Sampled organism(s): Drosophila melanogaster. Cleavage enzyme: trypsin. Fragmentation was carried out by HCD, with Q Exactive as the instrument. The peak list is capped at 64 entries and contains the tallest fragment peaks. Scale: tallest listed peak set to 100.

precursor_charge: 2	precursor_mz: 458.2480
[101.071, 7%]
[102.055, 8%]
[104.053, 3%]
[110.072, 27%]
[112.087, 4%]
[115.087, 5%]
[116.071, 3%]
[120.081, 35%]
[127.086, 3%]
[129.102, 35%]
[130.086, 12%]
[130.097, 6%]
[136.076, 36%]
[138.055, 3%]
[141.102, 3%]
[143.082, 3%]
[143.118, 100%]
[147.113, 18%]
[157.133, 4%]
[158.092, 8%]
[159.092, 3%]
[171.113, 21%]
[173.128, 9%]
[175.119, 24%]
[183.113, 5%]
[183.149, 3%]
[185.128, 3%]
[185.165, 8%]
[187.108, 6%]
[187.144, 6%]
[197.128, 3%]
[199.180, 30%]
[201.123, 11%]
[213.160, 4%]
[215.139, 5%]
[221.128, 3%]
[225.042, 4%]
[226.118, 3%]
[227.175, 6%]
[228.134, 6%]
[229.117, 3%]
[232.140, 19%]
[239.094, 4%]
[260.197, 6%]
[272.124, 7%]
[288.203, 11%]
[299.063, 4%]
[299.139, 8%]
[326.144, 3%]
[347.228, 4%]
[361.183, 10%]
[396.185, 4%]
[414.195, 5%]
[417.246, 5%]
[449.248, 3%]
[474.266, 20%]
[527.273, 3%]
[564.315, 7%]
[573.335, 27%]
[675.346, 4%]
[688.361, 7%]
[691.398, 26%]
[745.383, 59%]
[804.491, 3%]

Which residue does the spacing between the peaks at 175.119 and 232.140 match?
gap=57.021; residue=glycine (G); residue mass=57.021

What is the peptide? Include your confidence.
GIGDVIEGR, probability 0.99

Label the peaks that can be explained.
102.06 -> immonium E, 112.09 -> immonium R-NH3, 143.12 -> a2, 158.09 -> y1-NH3, 171.11 -> b2, 175.12 -> y1, 185.17 -> internal-VI-CO, 213.16 -> internal-VI, 228.13 -> b3, 232.14 -> y2, 272.12 -> internal-GDV, 361.18 -> y3, 474.27 -> y4, 573.34 -> y5, 688.36 -> y6, 745.38 -> y7

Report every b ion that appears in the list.
b2 and b3.

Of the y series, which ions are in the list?
y1, y2, y3, y4, y5, y6 and y7.

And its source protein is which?
Probable ATP-dependent RNA helicase spindle-E (spn-E, Q9VF26), residues 863 to 871 (not unique: other genes encoding it, 10).